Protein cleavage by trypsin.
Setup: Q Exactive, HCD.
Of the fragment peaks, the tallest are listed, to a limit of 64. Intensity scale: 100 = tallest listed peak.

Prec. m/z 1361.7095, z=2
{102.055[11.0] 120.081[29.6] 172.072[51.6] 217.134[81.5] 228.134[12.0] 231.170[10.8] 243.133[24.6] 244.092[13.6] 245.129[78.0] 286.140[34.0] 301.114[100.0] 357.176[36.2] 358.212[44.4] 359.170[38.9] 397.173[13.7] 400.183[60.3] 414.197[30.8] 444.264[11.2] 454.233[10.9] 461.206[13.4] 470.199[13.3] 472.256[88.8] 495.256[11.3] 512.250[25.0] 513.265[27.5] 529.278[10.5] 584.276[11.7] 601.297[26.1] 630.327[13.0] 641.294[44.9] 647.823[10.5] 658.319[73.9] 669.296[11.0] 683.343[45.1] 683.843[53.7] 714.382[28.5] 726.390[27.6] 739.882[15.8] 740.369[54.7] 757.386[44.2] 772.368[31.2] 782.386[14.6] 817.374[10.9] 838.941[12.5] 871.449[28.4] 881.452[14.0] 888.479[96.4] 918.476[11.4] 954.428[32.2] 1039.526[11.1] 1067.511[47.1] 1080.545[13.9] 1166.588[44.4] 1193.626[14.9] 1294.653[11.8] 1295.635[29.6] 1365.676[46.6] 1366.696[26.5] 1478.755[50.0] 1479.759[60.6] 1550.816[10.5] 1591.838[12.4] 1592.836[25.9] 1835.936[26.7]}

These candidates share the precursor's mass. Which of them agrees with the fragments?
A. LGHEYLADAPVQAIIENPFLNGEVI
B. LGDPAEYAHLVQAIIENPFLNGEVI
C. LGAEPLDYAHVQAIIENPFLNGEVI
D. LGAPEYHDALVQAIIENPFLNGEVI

The answer is LGDPAEYAHLVQAIIENPFLNGEVI, option B.

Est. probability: 98%
Labelled peaks: 102.055 -> E immonium, 120.081 -> F immonium, 231.170 -> y2, 286.140 -> b3, 301.114 -> internal NGE, 357.176 -> internal IEN, 358.212 -> internal PFL, 359.170 -> internal NPF, 400.183 -> internal NGEV, 414.197 -> internal LNGE, 454.233 -> b5, 472.256 -> internal NPFL, 513.265 -> y5-H2O, 529.278 -> internal PFLNG, 647.823 -> b12(2+), 658.319 -> internal PFLNGE, 669.296 -> internal PAEYAH, 683.343 -> b13(2+), 683.843 -> b13(2+) isotope, 739.882 -> b14(2+), 817.374 -> b8, 871.449 -> y8-NH3, 888.479 -> y8, 954.428 -> b9, 1067.511 -> b10, 1166.588 -> b11, 1294.653 -> b12, 1365.676 -> b13, 1478.755 -> b14, 1479.759 -> b14 isotope, 1591.838 -> b15